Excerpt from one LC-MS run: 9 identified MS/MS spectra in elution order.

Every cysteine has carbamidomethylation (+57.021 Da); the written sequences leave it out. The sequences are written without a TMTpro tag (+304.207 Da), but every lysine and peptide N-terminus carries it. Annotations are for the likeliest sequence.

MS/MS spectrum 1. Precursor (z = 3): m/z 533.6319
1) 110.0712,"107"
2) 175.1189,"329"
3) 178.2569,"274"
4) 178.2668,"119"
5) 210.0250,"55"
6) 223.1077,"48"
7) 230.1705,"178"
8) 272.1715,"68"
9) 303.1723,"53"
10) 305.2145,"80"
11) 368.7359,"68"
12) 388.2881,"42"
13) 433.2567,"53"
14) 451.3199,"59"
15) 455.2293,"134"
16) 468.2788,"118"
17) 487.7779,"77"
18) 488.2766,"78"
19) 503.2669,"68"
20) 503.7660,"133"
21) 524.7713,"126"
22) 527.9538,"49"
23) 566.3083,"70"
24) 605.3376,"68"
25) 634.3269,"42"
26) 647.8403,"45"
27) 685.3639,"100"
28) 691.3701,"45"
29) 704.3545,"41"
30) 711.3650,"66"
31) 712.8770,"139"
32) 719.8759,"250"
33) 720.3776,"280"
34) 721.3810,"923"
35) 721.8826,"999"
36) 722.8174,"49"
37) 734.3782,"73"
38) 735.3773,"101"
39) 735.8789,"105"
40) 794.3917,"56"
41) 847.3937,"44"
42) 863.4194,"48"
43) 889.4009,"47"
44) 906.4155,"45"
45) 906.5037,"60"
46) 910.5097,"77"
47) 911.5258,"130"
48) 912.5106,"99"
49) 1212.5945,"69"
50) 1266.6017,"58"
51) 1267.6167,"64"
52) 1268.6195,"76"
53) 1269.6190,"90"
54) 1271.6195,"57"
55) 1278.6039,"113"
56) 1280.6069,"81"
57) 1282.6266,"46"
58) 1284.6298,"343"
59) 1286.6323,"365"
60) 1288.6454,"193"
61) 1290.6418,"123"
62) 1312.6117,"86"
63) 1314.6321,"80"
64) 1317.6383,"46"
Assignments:
y1	175.1189
y3²⁺	368.7359
y4²⁺	433.2567
y6²⁺	566.3083
b1	468.2788
b2	605.3376
b2²⁺	303.1723
b3	734.3782
b4	863.4194
p-NH3³⁺	527.9538
imm(H)	110.0712
cleaved tag	305.2145
Peptide candidates: {"YHEEKER": "good"}
Error: +1.8 ppm
Bond coverage: 5 of 6
Protein's organism: Mus musculus

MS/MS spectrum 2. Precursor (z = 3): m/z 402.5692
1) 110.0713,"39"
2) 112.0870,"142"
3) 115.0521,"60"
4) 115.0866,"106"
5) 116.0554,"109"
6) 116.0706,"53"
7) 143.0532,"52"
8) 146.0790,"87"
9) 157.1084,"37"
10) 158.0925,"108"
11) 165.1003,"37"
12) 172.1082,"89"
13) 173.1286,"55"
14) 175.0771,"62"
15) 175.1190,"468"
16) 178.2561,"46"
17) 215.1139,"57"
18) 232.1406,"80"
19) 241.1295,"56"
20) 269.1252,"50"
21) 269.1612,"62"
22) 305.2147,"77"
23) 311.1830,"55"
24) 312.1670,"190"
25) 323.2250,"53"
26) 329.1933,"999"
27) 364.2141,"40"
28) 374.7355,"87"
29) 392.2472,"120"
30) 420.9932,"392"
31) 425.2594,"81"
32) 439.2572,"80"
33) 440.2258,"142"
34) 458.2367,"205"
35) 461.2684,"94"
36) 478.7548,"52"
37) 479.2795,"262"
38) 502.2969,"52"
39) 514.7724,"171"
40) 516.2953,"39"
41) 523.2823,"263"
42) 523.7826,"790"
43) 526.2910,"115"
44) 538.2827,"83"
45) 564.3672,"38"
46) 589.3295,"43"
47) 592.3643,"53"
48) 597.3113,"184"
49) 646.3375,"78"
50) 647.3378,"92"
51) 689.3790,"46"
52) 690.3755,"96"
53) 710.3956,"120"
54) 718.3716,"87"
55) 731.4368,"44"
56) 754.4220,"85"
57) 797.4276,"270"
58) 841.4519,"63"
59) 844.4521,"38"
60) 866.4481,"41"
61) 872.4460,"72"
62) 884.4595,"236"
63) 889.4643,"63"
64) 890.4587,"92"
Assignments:
y1	175.1190
y2	232.1406
y3	329.1933
y3²⁺	165.1003
y4	458.2367
y6²⁺	364.2141
b1	392.2472
b2	479.2795
b3	592.3643
b4²⁺	374.7355
b5²⁺	439.2572
b7²⁺	516.2953
y1-H2O	157.1084
y1-NH3	158.0925
y2-NH3	215.1139
y3-H2O	311.1830
y3-NH3	312.1670
y4-H2O	440.2258
y5-NH3	597.3113
y6-NH3	710.3956
y7-NH3	797.4276
b2-H2O	461.2684
b4-NH3	731.4368
a3	564.3672
imm(R-NH3)	112.0870
cleaved tag	305.2147
Peptide candidates: {"SSLREPGR": "firm"}
Error: +0.7 ppm
Bond coverage: 7 of 7
Protein's organism: Mus musculus

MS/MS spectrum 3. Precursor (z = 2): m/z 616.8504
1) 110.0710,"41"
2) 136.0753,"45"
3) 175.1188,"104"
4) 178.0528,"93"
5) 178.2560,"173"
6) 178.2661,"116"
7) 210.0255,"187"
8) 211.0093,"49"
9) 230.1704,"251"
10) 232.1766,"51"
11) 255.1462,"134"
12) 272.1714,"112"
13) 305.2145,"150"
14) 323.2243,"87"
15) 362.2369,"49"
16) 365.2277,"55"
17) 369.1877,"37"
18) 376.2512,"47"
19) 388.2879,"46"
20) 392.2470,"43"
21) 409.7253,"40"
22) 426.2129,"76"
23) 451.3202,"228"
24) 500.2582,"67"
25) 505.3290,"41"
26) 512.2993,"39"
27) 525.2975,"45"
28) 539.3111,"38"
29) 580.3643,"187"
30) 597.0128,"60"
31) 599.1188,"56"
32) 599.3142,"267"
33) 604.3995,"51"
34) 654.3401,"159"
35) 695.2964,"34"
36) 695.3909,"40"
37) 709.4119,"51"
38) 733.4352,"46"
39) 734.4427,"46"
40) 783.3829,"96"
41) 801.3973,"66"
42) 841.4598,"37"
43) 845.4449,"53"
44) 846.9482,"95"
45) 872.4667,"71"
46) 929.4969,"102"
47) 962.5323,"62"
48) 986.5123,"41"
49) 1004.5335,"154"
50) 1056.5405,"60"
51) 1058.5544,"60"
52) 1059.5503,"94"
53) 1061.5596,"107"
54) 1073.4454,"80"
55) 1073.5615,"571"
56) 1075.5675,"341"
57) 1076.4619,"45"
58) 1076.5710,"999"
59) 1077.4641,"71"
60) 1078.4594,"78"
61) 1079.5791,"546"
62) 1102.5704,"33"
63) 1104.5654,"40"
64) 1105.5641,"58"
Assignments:
y1	175.1188
y2	272.1714
y4	500.2582
y7	841.4598
b1	392.2470
b2	505.3290
b3	604.3995
b4	733.4352
y2-NH3	255.1462
y3-NH3	369.1877
cleaved tag	305.2145
Peptide candidates: {"SLVENNPR": "good"}
Error: +1.4 ppm
Bond coverage: 6 of 7
Protein's organism: Mus musculus

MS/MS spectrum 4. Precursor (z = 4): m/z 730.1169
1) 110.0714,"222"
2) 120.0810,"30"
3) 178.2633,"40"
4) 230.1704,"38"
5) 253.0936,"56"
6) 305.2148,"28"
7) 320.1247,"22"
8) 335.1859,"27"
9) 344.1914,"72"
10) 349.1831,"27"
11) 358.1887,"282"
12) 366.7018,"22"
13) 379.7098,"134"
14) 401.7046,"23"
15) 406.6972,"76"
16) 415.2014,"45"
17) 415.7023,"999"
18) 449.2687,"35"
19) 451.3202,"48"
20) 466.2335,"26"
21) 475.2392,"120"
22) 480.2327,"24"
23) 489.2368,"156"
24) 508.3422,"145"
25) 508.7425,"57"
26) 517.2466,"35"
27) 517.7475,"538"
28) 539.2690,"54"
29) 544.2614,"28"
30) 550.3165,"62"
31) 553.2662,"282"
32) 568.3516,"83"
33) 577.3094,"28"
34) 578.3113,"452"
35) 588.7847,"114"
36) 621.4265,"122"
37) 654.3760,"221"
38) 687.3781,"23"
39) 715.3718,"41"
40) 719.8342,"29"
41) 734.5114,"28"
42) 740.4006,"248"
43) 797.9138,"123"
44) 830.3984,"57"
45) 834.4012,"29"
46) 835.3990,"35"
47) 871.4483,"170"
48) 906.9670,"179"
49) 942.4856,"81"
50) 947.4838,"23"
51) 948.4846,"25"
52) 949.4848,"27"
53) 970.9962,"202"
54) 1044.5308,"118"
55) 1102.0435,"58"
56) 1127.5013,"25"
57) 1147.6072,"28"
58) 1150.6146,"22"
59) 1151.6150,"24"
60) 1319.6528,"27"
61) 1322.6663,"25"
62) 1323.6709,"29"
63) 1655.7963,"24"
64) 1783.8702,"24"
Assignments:
y1	451.3202
y2	508.3422
y3	621.4265
y4	734.5114
y7²⁺	568.3516
y9²⁺	654.3760
y11²⁺	740.4006
y12²⁺	797.9138
y13²⁺	871.4483
y14²⁺	906.9670
y15²⁺	942.4856
y16²⁺	970.9962
y17²⁺	1044.5308
y18²⁺	1102.0435
b2	449.2687
b3	578.3113
b4	715.3718
b4²⁺	358.1887
b5	830.3984
b5²⁺	415.7023
b6²⁺	489.2368
b7²⁺	517.7475
b8²⁺	553.2662
b9²⁺	588.7847
b11²⁺	719.8342
b4-H2O²⁺	349.1831
b5-H2O²⁺	406.6972
b6-H2O²⁺	480.2327
b7-H2O²⁺	508.7425
b8-H2O²⁺	544.2614
a3	550.3165
a4	687.3781
int HD	253.0936
int DFG	320.1247
imm(H)	110.0714
imm(F)	120.0810
cleaved tag	305.2148
Peptide candidates: {"SGEHDFGAAFDGDGDRNMILGK": "firm"}
Error: +2.2 ppm
Bond coverage: 16 of 21
Protein's organism: Mus musculus

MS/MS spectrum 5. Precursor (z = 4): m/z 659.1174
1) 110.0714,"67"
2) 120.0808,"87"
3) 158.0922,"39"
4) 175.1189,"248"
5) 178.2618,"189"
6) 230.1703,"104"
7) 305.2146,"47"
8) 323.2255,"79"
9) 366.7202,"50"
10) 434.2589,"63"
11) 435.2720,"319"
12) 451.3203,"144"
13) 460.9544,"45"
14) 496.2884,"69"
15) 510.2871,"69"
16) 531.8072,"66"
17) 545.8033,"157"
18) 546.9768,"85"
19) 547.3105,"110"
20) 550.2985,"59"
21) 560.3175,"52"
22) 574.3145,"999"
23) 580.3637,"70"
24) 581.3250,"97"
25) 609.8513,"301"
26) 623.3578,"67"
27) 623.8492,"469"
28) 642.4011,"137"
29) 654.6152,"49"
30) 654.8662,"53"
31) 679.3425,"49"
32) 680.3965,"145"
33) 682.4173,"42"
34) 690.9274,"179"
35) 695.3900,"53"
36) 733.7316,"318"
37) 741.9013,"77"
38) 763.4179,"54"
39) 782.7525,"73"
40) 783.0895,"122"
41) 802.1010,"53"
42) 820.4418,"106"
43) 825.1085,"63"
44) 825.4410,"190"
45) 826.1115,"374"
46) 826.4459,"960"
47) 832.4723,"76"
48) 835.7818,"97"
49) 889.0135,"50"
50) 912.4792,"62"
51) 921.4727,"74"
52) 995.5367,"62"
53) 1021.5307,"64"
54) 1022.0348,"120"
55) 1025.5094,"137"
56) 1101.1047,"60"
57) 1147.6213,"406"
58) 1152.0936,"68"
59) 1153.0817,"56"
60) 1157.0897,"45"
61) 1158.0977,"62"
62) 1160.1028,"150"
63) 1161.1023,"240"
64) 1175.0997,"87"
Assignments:
y1	175.1189
y3	435.2720
y4	550.2985
y5	679.3425
y7	921.4727
y10³⁺	546.9768
b1	434.2589
b2	581.3250
b3	680.3965
b6	995.5367
b12³⁺	695.3900
b13³⁺	733.7316
b14³⁺	782.7525
b15³⁺	820.4418
y1-NH3	158.0922
y12-NH3²⁺	912.4792
p-H2O⁴⁺	654.6152
p-NH3⁴⁺	654.8662
imm(F)	120.0808
cleaved tag	305.2146
y10³⁺+i	547.3105
b14³⁺+i	783.0895
Peptide candidates: {"EFVISDRKELEEDFIR": "firm"}
Error: +1.8 ppm
Bond coverage: 10 of 15
Protein's organism: Mus musculus

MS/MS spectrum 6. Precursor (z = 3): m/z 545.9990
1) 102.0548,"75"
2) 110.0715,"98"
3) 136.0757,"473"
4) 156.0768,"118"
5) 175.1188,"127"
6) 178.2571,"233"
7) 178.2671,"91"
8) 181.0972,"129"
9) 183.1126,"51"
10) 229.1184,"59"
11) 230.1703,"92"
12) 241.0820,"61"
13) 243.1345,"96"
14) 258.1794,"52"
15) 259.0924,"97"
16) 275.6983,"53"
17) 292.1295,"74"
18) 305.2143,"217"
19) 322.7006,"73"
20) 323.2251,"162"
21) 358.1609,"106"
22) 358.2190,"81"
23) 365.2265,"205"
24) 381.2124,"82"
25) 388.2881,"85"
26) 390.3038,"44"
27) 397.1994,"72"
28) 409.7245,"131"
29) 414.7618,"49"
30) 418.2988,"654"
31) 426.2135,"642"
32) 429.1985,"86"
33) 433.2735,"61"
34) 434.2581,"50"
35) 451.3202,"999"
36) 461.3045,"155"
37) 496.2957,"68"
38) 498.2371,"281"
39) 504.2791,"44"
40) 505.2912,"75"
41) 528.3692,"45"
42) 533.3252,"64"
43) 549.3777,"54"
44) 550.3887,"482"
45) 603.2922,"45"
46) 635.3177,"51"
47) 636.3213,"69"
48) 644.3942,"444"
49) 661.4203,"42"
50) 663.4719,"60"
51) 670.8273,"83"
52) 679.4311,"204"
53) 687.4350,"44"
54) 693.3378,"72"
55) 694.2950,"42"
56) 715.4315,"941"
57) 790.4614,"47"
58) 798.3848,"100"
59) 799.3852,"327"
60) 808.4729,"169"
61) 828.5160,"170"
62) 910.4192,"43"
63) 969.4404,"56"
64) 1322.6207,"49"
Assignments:
y1	451.3202
y2	550.3887
y2²⁺	275.6983
y3	679.4311
y4	808.4729
b1	418.2988
b3	644.3942
b4	715.4315
b5	828.5160
y3-H2O	661.4203
y4-H2O	790.4614
a1	390.3038
a4	687.4350
int EV	229.1184
int EE-H2O	241.0820
int IE	243.1345
int EE	259.0924
int EEV	358.1609
imm(E)	102.0548
cleaved tag	305.2143
Peptide candidates: {"LPEAIEEVK": "firm"}
Error: +0.7 ppm
Bond coverage: 7 of 8
Protein's organism: Mus musculus

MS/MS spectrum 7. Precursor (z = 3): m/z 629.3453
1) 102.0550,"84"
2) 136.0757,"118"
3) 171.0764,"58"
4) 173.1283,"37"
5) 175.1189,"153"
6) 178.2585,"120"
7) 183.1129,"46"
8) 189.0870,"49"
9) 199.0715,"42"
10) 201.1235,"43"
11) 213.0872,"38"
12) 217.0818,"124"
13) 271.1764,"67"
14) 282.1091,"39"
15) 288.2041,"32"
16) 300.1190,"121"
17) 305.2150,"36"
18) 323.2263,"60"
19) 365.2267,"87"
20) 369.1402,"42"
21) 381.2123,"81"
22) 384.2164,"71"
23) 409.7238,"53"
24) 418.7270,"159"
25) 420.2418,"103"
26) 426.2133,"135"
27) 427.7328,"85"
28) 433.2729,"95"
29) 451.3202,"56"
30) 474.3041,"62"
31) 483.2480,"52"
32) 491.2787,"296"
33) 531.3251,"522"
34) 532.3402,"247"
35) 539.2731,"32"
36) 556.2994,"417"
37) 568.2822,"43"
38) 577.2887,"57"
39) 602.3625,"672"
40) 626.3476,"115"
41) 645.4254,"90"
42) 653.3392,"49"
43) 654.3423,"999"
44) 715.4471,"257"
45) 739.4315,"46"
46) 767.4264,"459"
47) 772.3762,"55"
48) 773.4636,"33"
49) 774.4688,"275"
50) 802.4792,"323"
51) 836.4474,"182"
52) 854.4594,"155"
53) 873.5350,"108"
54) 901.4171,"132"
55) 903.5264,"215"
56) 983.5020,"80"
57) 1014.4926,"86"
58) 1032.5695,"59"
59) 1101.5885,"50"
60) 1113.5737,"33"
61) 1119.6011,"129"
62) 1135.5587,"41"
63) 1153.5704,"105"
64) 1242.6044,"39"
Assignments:
y1	175.1189
y2	288.2041
y4	474.3041
y5	531.3251
y6	602.3625
y7	715.4471
y8	802.4792
y9	903.5264
y10	1032.5695
y11	1119.6011
b1	420.2418
b2	491.2787
b3	654.3423
b4	767.4264
b5	854.4594
b6	983.5020
y2-NH3	271.1764
y11-H2O	1101.5885
b5-H2O	836.4474
b8-H2O	1153.5704
a3	626.3476
a4	739.4315
int TS-H2O	171.0764
int IS-CO	173.1283
int IS-H2O	183.1129
int TS	189.0870
int SE-H2O	199.0715
int IS	201.1235
int SE	217.0818
imm(E)	102.0550
imm(Y)	136.0757
cleaved tag	305.2150
Peptide candidates: {"DAYISETSIAGSVLR": "firm"}
Error: +1.2 ppm
Bond coverage: 13 of 14
Protein's organism: Mus musculus
Another precursor seems to contribute: QVIEVLETDPHFR [z=3] - b2 532.3402, y4 556.2994, b3 645.4254, y6 772.3762, b4 774.4688, b5 873.5350, y7 901.4171, y9 1113.5737, y10 1242.6044

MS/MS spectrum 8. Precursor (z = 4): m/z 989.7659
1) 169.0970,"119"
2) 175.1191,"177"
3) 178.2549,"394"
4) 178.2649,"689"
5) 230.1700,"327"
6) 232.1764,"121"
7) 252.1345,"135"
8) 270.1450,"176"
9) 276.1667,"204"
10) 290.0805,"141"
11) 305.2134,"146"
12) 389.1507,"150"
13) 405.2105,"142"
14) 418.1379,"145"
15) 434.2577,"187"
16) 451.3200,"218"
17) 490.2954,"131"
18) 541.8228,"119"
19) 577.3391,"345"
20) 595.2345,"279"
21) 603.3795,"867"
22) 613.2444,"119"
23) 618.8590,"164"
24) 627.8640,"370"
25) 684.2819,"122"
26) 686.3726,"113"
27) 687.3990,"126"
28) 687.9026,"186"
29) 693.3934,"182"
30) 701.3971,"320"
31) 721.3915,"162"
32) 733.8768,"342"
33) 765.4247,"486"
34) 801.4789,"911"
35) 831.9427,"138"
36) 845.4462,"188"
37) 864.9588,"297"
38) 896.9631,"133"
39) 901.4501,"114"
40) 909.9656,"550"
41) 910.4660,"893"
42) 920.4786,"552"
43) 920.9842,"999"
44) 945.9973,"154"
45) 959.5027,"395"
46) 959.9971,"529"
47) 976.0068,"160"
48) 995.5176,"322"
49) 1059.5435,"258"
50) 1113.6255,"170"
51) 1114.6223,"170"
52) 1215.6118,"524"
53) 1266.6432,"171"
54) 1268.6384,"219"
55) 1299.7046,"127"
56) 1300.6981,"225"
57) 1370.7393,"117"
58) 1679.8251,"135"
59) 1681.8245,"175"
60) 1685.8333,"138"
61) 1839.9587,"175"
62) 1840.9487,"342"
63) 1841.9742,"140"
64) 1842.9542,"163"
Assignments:
y1	175.1191
y2	276.1667
y3	405.2105
y6	1113.6255
y7	1299.7046
y8	1370.7393
y9²⁺	721.3915
y13	1839.9587
y13²⁺	920.4786
y20³⁺	901.4501
b1	434.2577
b4²⁺	541.8228
b5²⁺	577.3391
b6²⁺	627.8640
b7²⁺	701.3971
b8²⁺	765.4247
b9²⁺	845.4462
b10²⁺	909.9656
b11²⁺	959.5027
b24²⁺	1840.9487
y14-NH3²⁺	976.0068
b6-H2O²⁺	618.8590
int PAT-H2O	252.1345
int PAT	270.1450
int CEV	389.1507
int QCE	418.1379
cleaved tag	305.2134
b10²⁺+i	910.4660
y13²⁺+i	920.9842
b11²⁺+i	959.9971
y6+i	1114.6223
Peptide candidates: {"EKESATFQCEVAQPATEAAWFKEETR": "firm"}
Error: +2.6 ppm
Bond coverage: 17 of 25
Protein's organism: Mus musculus

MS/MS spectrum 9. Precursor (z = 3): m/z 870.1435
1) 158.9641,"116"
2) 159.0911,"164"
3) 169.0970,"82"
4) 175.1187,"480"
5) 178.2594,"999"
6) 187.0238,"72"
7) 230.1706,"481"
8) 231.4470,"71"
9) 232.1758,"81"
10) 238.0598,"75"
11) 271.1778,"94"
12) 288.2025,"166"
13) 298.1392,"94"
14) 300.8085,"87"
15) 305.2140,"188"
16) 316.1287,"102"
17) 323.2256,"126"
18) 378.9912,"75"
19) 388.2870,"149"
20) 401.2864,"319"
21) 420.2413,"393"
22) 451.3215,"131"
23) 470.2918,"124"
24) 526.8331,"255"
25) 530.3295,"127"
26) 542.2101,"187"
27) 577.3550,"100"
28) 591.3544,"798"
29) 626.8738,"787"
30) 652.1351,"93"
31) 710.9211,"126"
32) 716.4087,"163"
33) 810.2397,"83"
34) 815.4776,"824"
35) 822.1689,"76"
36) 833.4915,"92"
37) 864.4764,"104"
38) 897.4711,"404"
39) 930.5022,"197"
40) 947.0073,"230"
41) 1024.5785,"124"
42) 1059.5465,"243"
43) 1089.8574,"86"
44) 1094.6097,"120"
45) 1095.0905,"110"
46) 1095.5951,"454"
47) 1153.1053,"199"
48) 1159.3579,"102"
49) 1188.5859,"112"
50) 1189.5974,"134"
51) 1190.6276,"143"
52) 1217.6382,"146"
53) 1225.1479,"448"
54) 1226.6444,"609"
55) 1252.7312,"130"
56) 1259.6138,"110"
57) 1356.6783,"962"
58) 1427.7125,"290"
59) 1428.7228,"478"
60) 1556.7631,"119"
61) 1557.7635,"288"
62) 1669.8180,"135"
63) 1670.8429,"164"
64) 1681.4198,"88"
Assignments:
y1	175.1187
y2	288.2025
y3	401.2864
y4	530.3295
y5	716.4087
y6	815.4776
y7	930.5022
y8	1059.5465
y9	1188.5859
y10	1259.6138
y11	1356.6783
y12	1427.7125
y13	1556.7631
y16²⁺	1095.0905
b1	420.2413
b3²⁺	470.2918
b4²⁺	526.8331
b5²⁺	591.3544
b6	1252.7312
b6²⁺	626.8738
b8²⁺	710.9211
b11²⁺	897.4711
b12²⁺	947.0073
y2-NH3	271.1778
int AP	169.0970
int EAP	298.1392
int WE	316.1287
int PAEED	542.2101
imm(W)	159.0911
cleaved tag	305.2140
y9+i	1189.5974
y12+i	1428.7228
Peptide candidates: {"DSKLEAPAEEDVWEILR": "firm"}
Error: +1.7 ppm
Bond coverage: 15 of 16
Protein's organism: Mus musculus

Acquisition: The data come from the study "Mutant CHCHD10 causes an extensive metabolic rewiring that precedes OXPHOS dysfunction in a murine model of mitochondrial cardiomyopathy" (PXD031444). Species sampled: Mus musculus. Conditions of this sample: material: heart. Proteolysis was carried out with trypsin. Peptides were fragmented with HCD and the spectra were recorded on Orbitrap Fusion Lumos.